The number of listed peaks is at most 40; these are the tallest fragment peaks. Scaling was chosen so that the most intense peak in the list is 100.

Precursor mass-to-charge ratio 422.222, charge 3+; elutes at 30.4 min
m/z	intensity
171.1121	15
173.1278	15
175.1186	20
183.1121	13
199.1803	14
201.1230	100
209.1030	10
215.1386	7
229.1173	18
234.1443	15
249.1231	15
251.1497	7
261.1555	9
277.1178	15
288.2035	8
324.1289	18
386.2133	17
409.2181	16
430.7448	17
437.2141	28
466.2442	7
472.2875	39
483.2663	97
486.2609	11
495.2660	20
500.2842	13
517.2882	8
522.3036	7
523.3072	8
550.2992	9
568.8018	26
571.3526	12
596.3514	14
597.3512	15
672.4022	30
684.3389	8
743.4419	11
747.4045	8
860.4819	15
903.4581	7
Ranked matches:
  GAFELIRDESK: confident, 99%
Modified residues: none
Matched intensity: 15%
Measured neutral mass: 1263.644 Da
Peaks accounted for:
- 234.1443: y2
- 747.4045: y6
- 860.4819: y7
- 430.7448: y7²⁺
- 495.2660: y8²⁺
- 568.8018: y9²⁺
- 486.2609: y8-H2O²⁺

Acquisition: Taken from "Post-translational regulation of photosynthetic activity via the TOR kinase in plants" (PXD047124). In terms of species, the sample is from Nicotiana benthamiana. Sample details: material: leaf; treatment: biotin labelling; time: 30 min; extract: streptavidin enrichment of biotinylated proteins. The sample was digested using trypsin. Instrument used: Q Exactive. Fragmentation used: HCD.